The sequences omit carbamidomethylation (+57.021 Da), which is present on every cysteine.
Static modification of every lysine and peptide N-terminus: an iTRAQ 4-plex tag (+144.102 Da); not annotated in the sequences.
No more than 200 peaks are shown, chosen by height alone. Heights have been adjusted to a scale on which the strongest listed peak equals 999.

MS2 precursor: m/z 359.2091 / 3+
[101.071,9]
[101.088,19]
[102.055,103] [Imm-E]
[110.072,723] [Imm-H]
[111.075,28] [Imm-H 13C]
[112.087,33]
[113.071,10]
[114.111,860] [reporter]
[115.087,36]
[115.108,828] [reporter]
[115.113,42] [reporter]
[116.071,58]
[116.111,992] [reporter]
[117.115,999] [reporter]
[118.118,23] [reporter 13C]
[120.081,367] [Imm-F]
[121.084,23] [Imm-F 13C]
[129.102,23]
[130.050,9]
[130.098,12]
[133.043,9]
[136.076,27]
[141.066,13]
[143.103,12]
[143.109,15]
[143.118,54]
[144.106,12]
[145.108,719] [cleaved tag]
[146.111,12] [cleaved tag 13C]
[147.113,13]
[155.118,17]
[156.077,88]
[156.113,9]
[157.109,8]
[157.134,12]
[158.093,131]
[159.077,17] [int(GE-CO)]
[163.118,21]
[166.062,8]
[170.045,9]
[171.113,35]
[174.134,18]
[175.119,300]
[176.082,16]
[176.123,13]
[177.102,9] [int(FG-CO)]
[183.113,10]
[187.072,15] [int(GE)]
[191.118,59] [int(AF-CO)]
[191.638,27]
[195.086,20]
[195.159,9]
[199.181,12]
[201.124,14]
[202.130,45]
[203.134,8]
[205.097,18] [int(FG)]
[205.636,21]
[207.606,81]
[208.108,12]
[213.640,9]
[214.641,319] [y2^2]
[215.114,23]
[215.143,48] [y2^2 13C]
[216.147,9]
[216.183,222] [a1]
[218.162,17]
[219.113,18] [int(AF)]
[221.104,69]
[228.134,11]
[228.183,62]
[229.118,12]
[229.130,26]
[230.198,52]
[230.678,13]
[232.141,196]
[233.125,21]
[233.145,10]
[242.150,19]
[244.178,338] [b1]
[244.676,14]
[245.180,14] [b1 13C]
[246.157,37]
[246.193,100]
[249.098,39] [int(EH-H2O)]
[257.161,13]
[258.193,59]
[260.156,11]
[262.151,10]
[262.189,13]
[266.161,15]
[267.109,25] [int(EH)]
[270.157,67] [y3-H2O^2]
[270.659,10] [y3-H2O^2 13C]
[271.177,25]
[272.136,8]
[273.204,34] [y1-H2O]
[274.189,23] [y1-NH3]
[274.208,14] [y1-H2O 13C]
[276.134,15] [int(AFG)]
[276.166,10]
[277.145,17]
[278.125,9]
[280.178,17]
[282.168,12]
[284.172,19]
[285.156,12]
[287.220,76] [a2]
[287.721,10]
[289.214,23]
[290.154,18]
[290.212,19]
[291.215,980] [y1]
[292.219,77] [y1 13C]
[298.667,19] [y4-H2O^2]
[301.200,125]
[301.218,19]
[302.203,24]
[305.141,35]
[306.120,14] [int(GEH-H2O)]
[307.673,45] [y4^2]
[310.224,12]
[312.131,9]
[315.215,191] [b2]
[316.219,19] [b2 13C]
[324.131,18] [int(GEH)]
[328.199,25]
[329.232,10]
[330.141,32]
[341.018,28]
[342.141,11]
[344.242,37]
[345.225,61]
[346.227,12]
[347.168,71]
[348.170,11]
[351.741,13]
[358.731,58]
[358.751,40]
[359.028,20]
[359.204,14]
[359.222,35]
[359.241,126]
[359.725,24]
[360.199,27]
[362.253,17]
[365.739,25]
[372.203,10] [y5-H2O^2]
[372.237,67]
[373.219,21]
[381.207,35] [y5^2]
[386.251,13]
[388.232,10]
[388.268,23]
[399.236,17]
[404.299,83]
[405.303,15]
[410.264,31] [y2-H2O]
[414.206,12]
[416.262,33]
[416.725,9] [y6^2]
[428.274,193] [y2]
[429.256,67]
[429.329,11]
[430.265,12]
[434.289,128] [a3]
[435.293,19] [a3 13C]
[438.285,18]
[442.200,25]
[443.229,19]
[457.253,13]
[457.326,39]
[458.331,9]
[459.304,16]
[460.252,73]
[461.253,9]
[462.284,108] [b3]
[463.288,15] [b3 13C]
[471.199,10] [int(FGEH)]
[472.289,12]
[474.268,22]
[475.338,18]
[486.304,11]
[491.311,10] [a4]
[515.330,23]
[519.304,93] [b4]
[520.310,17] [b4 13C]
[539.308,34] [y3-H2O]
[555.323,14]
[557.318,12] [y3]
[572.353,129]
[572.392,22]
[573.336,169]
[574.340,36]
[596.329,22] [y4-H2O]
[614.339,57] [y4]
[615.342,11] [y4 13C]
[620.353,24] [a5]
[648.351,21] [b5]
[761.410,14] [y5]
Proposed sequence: VAFGEHK 99%
Molecular formula: C44[13C]6H78N12[15N]2O12; Calculated monoisotopic mass: 1074.6066 Da; Explained intensity: 68%; From protein: Outer dynein arm-docking complex subunit 2 (Odad2, B2RY50); Species: Mus musculus

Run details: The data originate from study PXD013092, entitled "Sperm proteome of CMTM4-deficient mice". The material is from Mus musculus. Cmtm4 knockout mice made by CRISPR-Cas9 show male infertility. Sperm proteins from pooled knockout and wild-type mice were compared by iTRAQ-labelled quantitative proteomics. Experimental condition: material: sperm; itraq mix: Cmtm4 knockout and wild type. Proteins were digested with trypsin. The experiment used Q Exactive as its mass spectrometer.